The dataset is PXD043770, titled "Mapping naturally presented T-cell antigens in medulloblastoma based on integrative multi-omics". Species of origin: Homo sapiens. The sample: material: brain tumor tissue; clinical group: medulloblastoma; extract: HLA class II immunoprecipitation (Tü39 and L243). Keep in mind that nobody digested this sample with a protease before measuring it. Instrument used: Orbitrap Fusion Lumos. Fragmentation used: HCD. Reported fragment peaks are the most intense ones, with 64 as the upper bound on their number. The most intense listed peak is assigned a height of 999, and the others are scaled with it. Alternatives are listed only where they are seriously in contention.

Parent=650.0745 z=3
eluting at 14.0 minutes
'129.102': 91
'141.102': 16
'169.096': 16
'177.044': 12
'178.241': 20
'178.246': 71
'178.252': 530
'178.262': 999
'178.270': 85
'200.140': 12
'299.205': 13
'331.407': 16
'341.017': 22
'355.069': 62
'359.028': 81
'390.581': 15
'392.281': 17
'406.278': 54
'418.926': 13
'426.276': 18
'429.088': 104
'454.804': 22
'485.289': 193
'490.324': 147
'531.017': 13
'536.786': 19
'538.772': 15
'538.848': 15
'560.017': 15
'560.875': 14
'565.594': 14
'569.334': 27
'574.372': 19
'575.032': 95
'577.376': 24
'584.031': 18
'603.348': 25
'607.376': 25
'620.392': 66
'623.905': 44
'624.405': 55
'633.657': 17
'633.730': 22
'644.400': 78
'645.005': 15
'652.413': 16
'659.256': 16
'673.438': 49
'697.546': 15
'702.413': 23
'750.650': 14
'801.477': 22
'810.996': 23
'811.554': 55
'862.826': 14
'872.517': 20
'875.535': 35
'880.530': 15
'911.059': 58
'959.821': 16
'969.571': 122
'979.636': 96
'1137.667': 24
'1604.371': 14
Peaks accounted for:
603.348	y_5+
702.413	y_6+
801.477	y_7+
872.517	y_8+
969.571	y_9+
485.289	y_9++
1137.667	y_11+
569.334	y_11++
810.996	y_16++
607.376	y_18+++
200.140	b_2+
811.554	b_8+
406.278	b_8++
454.804	b_9++
979.636	b_10+
490.324	b_10++
538.848	b_11++
574.372	b_12++
623.905	b_13++
673.438	b_14++
644.400	parent-NH3+++
299.205	int(KVA)
624.405	b_13++ iso1
Top candidate: KAKGKKVAPAPAVVKKQEA
Estimated confidence: confident
Other possibilities: -
Mods: none
Chemical formula: C88H158N26O23
Explained intensity: 30%
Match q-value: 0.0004
Protein: Large ribosomal subunit protein eL8 (RPL7A, P62424)
Protein positions: 6-24
Measured neutral mass: 1947.202 Da
Stretches of unproven order: G4-A8, K15-A19